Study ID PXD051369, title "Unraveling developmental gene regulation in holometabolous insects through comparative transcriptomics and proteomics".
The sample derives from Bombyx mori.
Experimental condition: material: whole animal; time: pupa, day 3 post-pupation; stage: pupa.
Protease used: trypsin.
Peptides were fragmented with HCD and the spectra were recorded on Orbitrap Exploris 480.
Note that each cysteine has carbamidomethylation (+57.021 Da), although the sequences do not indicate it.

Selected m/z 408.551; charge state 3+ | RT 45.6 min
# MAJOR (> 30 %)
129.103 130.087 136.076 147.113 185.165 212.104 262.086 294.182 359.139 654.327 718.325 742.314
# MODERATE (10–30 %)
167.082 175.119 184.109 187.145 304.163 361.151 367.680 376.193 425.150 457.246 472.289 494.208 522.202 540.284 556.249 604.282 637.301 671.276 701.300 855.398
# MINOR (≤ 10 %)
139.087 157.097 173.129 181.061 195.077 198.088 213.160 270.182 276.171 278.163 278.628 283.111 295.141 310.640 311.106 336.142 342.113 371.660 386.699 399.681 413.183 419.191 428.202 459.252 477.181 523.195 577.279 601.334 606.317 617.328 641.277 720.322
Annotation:
y1	175.119
y2	304.163
y3	419.191
y4	556.249
y4(2+)	278.628
y5	671.276
y5(2+)	336.142
y6	742.314
y6(2+)	371.660
y7	855.398
y7(2+)	428.202
b2	213.160
b3	270.182
a2	185.165
Peptide: LVGVIADHDER (0.99)
Calculated mass: 1222.6306 Da
Matched intensity: 19%
Backbone bonds with an ion: 9 of 10
Residues whose order the peaks leave open: L1-V2